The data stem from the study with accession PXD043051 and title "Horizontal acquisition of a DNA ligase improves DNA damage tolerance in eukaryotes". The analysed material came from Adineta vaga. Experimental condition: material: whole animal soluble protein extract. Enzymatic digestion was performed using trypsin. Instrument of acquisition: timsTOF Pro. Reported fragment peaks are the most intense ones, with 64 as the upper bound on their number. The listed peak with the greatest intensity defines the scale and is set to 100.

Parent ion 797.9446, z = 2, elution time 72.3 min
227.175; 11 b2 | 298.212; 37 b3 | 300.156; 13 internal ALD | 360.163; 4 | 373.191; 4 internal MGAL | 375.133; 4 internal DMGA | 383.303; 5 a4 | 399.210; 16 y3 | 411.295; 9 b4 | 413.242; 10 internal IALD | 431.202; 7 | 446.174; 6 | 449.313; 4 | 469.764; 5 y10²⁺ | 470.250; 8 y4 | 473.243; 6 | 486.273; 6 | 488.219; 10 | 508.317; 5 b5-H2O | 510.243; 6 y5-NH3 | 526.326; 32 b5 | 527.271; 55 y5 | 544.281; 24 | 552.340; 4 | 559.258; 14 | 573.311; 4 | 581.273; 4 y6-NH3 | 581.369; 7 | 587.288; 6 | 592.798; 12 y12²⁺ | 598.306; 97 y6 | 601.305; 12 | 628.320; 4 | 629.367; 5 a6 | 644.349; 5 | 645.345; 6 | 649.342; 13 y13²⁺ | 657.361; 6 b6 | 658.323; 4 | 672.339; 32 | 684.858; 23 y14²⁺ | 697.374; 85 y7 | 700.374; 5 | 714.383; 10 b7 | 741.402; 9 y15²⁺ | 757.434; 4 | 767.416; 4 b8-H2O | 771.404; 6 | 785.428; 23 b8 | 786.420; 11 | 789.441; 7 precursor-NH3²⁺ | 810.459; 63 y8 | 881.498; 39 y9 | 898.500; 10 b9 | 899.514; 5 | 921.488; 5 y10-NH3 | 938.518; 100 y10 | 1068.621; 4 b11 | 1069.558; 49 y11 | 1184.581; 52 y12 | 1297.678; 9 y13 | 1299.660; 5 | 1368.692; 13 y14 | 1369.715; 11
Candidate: LIALDMGALVAGASHR, probability 99%
Modifications: none | Chemical formula: C69H119N21O20S | Calculated mass: 1593.8661 Da | Mass error: +5.4 ppm | Backbone bonds with an ion: 13 of 15 | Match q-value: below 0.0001 | Residues whose order the peaks leave open: S14-R16